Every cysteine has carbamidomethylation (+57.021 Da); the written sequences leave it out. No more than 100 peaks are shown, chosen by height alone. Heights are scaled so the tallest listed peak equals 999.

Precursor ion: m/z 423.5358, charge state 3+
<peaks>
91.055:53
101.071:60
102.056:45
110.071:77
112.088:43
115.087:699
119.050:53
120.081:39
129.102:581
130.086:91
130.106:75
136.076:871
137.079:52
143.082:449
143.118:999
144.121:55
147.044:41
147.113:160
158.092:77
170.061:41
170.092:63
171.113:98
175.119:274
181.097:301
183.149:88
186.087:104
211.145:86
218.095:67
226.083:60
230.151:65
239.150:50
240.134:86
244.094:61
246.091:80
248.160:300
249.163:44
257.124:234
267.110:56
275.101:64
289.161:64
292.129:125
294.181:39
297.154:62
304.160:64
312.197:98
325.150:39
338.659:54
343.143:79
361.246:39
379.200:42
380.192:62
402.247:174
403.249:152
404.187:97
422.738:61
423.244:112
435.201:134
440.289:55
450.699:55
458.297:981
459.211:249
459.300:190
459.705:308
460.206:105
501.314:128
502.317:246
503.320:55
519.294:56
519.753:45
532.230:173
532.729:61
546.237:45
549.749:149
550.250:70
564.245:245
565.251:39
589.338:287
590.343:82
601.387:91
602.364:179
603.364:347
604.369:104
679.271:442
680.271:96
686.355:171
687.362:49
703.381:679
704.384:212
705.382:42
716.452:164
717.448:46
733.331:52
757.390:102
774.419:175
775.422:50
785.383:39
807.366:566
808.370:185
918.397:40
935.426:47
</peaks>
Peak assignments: 101.071 (imm Q), 102.056 (imm E), 112.088 (imm R-NH3), 136.076 (imm Y), 137.079 (imm Y M+1), 143.118 (a2+), 144.121 (a2+ M+1), 158.092 (y1-NH3+), 171.113 (b2+), 175.119 (y1+), 304.160 (y2+), 404.187 (y6++), 435.201 (y3+), 459.211 (y7-H2O++), 459.705 (y7-NH3++), 460.206 (y7-NH3++ M+1), 546.237 (y4-H2O+), 549.749 (y8++), 550.250 (y8++ M+1), 564.245 (y4+), 565.251 (y4+ M+1), 679.271 (y5+), 680.271 (y5+ M+1), 807.366 (y6+), 808.370 (y6+ M+1), 918.397 (y7-NH3+), 935.426 (y7+)
Candidate: GIYQKDEMER, probability 99%
Mods: none
Theoretical neutral mass: 1267.5867 Da
Precursor error: -0.9 ppm
Matched intensity: 35%
Organism: Segatella baroniae
Another precursor seems to contribute: AANMPITK [z=2] - 143.082 (b2+), 147.113 (y1+), 248.160 (y2+), 257.124 (b3+), 361.246 (y3+), 458.297 (y4+), 589.338 (y5+), 703.381 (y6+), 774.419 (y7+)

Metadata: The sample material stems from Segatella baroniae B14. Conditions of this sample: strain: B14; material: cells; medium: M2-B. Digestion protease: trypsin. For these measurements the instrument was Q Exactive HF and fragmentation was done by HCD.